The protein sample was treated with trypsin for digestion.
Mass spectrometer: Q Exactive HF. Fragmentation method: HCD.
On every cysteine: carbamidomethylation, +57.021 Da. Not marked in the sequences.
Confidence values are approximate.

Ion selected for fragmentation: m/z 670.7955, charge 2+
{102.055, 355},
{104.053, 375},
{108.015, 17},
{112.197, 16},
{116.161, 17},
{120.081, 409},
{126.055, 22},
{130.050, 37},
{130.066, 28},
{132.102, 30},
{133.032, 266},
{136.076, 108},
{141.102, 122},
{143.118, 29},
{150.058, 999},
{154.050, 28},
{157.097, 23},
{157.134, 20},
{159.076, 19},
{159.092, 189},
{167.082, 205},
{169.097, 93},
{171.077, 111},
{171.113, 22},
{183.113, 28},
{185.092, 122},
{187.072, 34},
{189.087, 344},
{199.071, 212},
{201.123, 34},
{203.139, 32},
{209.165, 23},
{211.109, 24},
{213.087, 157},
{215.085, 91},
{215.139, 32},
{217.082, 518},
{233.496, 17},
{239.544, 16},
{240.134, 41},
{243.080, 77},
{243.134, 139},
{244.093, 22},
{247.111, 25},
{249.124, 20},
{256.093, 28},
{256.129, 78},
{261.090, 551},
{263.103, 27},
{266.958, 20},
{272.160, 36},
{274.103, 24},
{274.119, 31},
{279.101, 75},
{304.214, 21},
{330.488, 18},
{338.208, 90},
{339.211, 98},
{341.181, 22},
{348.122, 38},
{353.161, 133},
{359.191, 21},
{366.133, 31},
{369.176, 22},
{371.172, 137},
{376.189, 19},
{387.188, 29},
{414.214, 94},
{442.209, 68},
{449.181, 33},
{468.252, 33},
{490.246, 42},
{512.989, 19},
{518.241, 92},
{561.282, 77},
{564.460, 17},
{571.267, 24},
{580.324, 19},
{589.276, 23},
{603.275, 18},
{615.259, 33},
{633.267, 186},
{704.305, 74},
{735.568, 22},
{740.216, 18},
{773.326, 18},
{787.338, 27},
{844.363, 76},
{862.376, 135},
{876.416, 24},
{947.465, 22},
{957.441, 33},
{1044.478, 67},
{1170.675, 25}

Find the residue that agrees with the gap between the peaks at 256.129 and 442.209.
Gap of 186.080 observed, consistent with residue mass 186.079 for tryptophan (W).

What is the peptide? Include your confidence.
APSWFDTGLSEM, almost certain

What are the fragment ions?
102.055  immonium E
104.053  immonium M
120.081  immonium F
141.102  a2+
143.118  internal GL-CO
150.058  y1+
157.097  internal PS-CO
159.076  internal TG
159.092  immonium W
167.082  internal PS-H2O
169.097  b2+
171.113  internal GL
183.113  internal LS-H2O
185.092  internal PS
189.087  internal DT-CO
199.071  internal DT-H2O
201.123  internal LS
217.082  internal DT
256.093  internal DTG-H2O
256.129  b3+
261.090  y2-H2O+
263.103  internal FD
272.160  internal TGL
274.103  internal DTG
274.119  internal SW
279.101  y2+
348.122  y3-H2O+
353.161  internal PSW-H2O
359.191  internal TGLS
366.133  y3+
371.172  internal PSW
387.188  internal DTGL
414.214  a4+
442.209  b4+
449.181  internal WFD
518.241  internal PSWF
561.282  a5+
571.267  b5-H2O+
589.276  b5+
633.267  internal PSWFD
704.305  b6+
787.338  b7-H2O+
844.363  b8-H2O+
862.376  b8+
957.441  b9-H2O+
1044.478  b10-H2O+

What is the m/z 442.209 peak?
m/z 442.209 corresponds to b4+, i.e. the first 4 residues (APSW), charge 1+.